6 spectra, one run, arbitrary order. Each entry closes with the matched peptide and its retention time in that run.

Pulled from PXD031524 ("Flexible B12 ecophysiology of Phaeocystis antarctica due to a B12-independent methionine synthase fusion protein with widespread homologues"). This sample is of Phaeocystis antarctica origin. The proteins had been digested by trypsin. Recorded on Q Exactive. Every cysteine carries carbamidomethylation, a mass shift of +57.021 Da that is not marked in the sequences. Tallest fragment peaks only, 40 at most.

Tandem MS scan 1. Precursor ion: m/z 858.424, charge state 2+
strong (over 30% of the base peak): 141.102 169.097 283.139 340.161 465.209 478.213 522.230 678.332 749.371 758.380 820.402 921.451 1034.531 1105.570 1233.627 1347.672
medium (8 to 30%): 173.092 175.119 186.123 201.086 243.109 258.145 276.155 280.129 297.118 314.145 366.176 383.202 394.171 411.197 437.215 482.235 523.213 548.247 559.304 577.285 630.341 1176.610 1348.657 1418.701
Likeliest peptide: EAPANGAAITAATVSDEK
Conf.: 0.99
Peak annotations: 276.155 -> y2, 478.213 -> y4, 577.285 -> y5, 678.332 -> y6, 749.371 -> y7, 820.402 -> y8, 921.451 -> y9, 1034.531 -> y10, 1105.570 -> y11, 1176.610 -> y12, 1233.627 -> y13, 1347.672 -> y14, 1418.701 -> y15, 758.380 -> y16 2+, 201.086 -> b2, 258.145 -> y2-H2O, 280.129 -> b3-H2O, 465.209 -> b5-H2O, 522.230 -> b6-H2O, 523.213 -> b6-NH3, 173.092 -> a2, 141.102 -> int(AP-CO), 169.097 -> int(AP), 243.109 -> int(ANG), 283.139 -> int(PAN), 314.145 -> int(ANGA), 340.161 -> int(PANG), 411.197 -> int(PANGA), 482.235 -> int(PANGAA)
Retention time: 37.1 min

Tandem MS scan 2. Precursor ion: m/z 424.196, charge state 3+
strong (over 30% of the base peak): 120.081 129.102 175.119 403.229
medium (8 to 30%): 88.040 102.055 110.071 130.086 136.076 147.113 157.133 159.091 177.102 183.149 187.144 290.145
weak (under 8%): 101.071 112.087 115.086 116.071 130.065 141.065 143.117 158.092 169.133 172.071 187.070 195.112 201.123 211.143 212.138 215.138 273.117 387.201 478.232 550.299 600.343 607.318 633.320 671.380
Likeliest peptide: KM(+15.99)GESDGFLDR
Conf.: 0.99
Peak annotations: 175.119 -> y1, 290.145 -> y2, 403.229 -> y3, 550.299 -> y4, 607.318 -> y5, 158.092 -> y1-NH3, 273.117 -> y2-NH3, 212.138 -> b2-CH4SO, 187.070 -> int(GE), 88.040 -> immonium D, 102.055 -> immonium E, 112.087 -> immonium R-NH3, 120.081 -> immonium F
Retention time: 29.0 min

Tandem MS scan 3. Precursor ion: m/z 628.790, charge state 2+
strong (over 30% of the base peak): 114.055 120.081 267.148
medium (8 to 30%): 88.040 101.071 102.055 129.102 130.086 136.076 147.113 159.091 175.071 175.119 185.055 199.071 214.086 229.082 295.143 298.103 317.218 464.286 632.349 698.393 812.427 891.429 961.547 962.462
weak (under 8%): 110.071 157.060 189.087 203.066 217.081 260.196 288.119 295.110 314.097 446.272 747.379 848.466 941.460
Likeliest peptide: (+42.01)-ADSENSFFGLK
Conf.: 0.99
Peak annotations: 147.113 -> y1, 260.196 -> y2, 317.218 -> y3, 464.286 -> y4, 698.393 -> y6, 812.427 -> y7, 941.460 -> y8, 114.055 -> b1, 229.082 -> b2, 129.102 -> y1-H2O, 130.086 -> y1-NH3, 298.103 -> b3-H2O, 288.119 -> a3, 175.071 -> int(DS-CO), 185.055 -> int(DS-H2O), 189.087 -> int(SE-CO), 199.071 -> int(SE-H2O), 203.066 -> int(DS), 217.081 -> int(SE), 267.148 -> int(FF-CO), 295.143 -> int(FF), 88.040 -> immonium D, 102.055 -> immonium E, 120.081 -> immonium F
Retention time: 79.7 min

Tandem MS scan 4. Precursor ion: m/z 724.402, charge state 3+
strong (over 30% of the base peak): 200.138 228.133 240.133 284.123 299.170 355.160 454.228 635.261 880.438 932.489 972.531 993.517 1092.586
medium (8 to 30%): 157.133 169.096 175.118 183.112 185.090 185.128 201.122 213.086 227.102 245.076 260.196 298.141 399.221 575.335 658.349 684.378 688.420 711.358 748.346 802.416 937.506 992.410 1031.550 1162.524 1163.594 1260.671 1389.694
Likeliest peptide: NLALEKLETQVDELSDLIK
Conf.: 0.99
Peak annotations: 260.196 -> y2, 575.335 -> y5, 688.420 -> y6, 932.489 -> y8, 1031.550 -> y9, 1260.671 -> y11, 1389.694 -> y12, 972.531 -> y17 2+, 228.133 -> b2, 299.170 -> b3, 200.138 -> a2
Retention time: 112.7 min

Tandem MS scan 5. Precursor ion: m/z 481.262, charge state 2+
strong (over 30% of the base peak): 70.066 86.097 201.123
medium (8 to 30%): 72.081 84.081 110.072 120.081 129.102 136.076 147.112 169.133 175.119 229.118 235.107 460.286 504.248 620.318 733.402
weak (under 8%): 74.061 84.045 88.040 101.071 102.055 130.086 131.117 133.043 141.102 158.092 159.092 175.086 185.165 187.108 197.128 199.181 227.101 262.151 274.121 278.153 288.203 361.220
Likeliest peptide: DLLCVVSR
Conf.: 0.99
Peak annotations: 175.119 -> y1, 262.151 -> y2, 361.220 -> y3, 460.286 -> y4, 620.318 -> y5, 733.402 -> y6, 229.118 -> b2, 158.092 -> y1-NH3, 88.040 -> a1, 201.123 -> a2, 187.108 -> int(VS), 274.121 -> int(LC), 72.081 -> immonium V, 86.097 -> immonium L/I, 133.043 -> immonium C(cam)
Retention time: 54.5 min

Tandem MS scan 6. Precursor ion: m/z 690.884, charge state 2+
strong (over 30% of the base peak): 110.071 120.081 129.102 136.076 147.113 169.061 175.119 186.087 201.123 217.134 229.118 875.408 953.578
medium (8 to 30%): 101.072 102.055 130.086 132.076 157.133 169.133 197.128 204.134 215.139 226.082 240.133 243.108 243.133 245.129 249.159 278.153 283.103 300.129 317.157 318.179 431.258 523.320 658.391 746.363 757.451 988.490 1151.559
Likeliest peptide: GQNQPVVNLLNGK
Conf.: 0.99
Peak annotations: 147.113 -> y1, 204.134 -> y2, 318.179 -> y3, 431.258 -> y4, 658.391 -> y6, 757.451 -> y7, 953.578 -> y9, 186.087 -> b2, 300.129 -> b3, 129.102 -> y1-H2O, 130.086 -> y1-NH3, 169.061 -> b2-NH3, 283.103 -> b3-NH3, 101.072 -> immonium Q
Retention time: 55.5 min